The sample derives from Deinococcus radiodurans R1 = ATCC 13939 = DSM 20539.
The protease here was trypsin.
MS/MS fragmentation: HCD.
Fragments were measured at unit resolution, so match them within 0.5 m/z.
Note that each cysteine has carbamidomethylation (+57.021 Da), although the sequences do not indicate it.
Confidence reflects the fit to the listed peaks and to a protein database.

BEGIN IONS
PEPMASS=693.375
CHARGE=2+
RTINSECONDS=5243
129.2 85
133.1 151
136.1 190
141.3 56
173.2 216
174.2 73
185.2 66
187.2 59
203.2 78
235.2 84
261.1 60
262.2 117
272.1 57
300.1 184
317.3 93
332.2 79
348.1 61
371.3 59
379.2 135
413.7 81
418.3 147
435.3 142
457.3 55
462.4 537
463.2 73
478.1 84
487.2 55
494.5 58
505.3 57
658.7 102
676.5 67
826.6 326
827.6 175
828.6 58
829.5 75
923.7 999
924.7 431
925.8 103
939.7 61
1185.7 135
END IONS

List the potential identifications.
ADLYPPALLDAAR [firm, 99%]

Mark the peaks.
317.3 (y_3+), 658.7 (y_6+), 826.6 (y_8+), 413.7 (y_8++), 923.7 (y_9+), 462.4 (y_9++), 187.2 (b_2+), 300.1 (b_3+), 272.1 (a_3+), 435.3 (a_4+), 136.1 (immonium Y), 827.6 (y_8+ iso1), 924.7 (y_9+ iso1)

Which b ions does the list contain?
b2 and b3.